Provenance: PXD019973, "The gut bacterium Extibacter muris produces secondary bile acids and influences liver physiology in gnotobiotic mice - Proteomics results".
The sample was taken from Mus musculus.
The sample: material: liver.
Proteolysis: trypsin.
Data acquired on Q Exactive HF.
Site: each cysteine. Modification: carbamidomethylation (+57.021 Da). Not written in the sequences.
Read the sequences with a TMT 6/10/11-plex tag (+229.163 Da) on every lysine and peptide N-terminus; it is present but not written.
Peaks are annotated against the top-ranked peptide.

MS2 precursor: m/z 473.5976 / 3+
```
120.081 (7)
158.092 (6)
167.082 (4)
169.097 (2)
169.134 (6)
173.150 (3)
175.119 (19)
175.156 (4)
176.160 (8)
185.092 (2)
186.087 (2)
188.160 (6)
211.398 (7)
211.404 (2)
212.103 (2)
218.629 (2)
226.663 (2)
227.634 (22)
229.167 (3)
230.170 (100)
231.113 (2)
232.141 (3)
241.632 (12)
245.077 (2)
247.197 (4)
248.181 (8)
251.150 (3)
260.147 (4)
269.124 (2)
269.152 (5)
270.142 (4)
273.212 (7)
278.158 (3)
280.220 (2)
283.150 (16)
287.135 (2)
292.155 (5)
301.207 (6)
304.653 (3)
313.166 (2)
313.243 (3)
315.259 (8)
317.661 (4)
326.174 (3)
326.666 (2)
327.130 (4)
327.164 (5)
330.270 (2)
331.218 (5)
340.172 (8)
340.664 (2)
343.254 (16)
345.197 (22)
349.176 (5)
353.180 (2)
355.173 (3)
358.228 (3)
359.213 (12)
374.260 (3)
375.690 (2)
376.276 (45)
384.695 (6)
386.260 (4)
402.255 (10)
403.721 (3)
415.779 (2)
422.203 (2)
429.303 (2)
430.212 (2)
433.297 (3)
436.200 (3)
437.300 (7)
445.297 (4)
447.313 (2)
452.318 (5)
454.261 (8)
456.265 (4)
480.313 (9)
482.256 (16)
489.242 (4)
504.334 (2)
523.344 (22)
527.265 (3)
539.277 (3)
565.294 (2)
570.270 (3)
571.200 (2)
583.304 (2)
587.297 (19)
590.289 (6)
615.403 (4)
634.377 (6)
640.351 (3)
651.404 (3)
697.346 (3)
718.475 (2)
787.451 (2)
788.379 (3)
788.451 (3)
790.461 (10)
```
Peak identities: 376.276 y1, 523.344 y2, 651.404 y3, 345.197 b1, 482.256 b2, 241.632 b2^2, 583.304 b3, 292.155 b3^2, 697.346 b4, 349.176 b4^2, 384.695 b5^2, 634.377 y3-NH3, 565.294 b3-H2O, 283.150 b3-H2O^2, 340.172 b4-H2O^2, 340.664 b4-NH3^2, 375.690 b5-H2O^2, 454.261 a2, 269.124 TNA-H2O internal, 287.135 TNA internal, 120.081 imm(F), 230.170 cleaved tag
Ranking:
  DHTNAQFK (prob. 99%)
Elemental formula: C57[13C]8H101N15[15N]2O18 | Intensity explained: 45% | Bonds covered: 7 of 7 | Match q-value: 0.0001 | From protein: NADH dehydrogenase [ubiquinone] iron-sulfur protein 3, mitochondrial (Ndufs3, Q9DCT2) | Position in protein: 101-108 | Precursor neutral mass: 1417.771 Da | Order taken from the database: none